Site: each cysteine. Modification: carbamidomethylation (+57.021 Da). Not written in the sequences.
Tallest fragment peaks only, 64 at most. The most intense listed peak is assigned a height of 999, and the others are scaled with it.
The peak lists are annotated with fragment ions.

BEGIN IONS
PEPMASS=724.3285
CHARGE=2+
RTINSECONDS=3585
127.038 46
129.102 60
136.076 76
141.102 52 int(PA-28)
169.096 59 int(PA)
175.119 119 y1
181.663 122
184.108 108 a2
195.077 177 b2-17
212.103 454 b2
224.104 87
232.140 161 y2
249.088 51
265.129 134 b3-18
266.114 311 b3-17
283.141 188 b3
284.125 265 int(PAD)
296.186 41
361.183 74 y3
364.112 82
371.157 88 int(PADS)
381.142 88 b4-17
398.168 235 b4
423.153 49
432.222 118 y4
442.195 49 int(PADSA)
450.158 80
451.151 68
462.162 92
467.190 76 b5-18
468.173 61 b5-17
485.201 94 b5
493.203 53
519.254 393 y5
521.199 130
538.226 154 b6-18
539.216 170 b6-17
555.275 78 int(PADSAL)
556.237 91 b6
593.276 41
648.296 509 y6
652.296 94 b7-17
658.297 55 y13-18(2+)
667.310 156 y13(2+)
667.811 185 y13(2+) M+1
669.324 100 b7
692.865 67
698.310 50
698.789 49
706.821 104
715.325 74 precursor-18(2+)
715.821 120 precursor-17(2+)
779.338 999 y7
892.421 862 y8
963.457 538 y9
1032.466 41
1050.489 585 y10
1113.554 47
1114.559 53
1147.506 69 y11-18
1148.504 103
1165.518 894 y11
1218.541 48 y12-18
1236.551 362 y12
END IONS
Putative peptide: NPADSALMESAEGR (0.99)
Mods: none | Chemical formula: C57H94N18O24S | Calculated monoisotopic mass: 1446.6409 Da | Error: +1.1 ppm | Matched intensity: 86% | Cleavages seen: 13 of 13 | Species: Mycobacterium tuberculosis | Neutral mass: 1446.642 Da | Stretches of unproven order: none

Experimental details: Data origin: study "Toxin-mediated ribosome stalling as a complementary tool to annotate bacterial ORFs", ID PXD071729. Sample: Mycobacterium tuberculosis H37Rv. Proteins were digested with trypsin. Recorded on Orbitrap Eclipse.